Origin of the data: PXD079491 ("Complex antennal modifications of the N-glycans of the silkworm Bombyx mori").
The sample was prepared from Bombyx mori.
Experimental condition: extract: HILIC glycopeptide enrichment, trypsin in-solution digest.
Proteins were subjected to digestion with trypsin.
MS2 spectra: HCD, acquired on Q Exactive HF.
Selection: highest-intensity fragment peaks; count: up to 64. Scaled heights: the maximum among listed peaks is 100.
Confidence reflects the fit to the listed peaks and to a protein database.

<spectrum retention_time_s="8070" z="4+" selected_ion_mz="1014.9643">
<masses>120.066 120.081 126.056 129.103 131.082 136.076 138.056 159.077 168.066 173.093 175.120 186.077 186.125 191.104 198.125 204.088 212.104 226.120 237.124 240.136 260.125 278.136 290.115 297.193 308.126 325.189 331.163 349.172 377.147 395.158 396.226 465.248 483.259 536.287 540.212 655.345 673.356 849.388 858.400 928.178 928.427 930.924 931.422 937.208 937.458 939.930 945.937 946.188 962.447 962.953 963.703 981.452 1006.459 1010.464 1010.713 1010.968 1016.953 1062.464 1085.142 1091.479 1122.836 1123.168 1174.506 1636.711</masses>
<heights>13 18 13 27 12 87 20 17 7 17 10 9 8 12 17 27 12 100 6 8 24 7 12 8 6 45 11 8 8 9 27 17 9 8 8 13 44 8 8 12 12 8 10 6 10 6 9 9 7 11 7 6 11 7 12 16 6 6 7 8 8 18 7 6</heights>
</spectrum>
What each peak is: y1 at 120.07 | y2 at 191.10 | y3 at 278.14 | y4 at 349.17 | y7 at 673.36 | b3 at 308.13 | b4 at 395.16 | b11 at 1174.51 | b16^2 at 858.40 | b17^2 at 939.93 | y2-18 at 173.09 | y3-18 at 260.13 | y4-18 at 331.16 | y7-18 at 655.35 | b3-18 at 290.12 | b4-18 at 377.15 | b5-18 at 540.21 | b16-18^2 at 849.39 | b17-18^2 at 930.92 | b17-17^2 at 931.42 | parent-18^4 at 1010.46 | parent-17^4 at 1010.71 | int. PQV at 325.19 | int. PQVA at 396.23 | int. PQVAS at 483.26 | imm F at 120.08 | imm Y at 136.08 | parent-17^4 M+1 at 1010.97
Top candidate: GSYSYTNTDGKPETITYFADETGYHAQGESIPQVASAT (high)
Mods: none
Precursor error: +2.4 ppm
Explained intensity: 49%
Observed mass: 4055.828 Da
Termini: one end was not made by the enzyme